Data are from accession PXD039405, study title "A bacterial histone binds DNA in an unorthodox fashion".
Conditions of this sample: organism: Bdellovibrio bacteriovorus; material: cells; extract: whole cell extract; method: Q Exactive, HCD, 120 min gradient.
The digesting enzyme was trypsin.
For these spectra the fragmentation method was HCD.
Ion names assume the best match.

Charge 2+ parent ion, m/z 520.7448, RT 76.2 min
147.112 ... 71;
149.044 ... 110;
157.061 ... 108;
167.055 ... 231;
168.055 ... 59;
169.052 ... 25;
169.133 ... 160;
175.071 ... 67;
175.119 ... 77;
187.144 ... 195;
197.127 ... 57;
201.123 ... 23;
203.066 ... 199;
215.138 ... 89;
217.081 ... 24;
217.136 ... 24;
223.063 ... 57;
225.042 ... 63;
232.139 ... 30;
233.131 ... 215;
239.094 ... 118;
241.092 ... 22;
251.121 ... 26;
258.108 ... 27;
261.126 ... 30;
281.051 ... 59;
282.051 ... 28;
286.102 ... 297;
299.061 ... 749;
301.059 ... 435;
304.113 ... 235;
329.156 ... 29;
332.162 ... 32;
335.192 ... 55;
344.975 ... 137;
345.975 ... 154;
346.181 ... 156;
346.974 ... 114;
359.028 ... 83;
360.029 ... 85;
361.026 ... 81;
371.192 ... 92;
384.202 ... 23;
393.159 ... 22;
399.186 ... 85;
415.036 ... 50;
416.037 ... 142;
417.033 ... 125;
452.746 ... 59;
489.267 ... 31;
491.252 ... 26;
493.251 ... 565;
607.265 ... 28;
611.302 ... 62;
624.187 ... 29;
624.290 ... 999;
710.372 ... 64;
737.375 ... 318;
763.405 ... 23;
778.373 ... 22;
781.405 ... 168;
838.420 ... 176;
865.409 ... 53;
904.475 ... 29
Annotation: 175.119: y1 | 232.139: y2 | 346.181: y3 | 493.251: y4 | 624.290: y5 | 737.375: y6 | 838.420: y7 | 203.066: b2 | 304.113: b3 | 329.156: y3-NH3 | 607.265: y5-NH3 | 286.102: b3-H2O | 399.186: b4-H2O | 175.071: a2 | 187.144: int(TL-CO) | 197.127: int(TL-H2O) | 215.138: int(TL) | 217.081: int(DT) | 393.159: int(MFN)
Match: SDTLMFNGR
Posterior probability: 0.99
Mods: none | Formula: C43H69N13O15S | Error: -0.6 ppm | Matched intensity: 45% | Backbone bonds with an ion: 7 of 8 | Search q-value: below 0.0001 | Source protein: Lipoprotein (B9G79_02420, A0A1Z3N4U9) | Protein positions: 97-105 | Species: Bdellovibrio bacteriovorus | Measured neutral mass: 1039.475 Da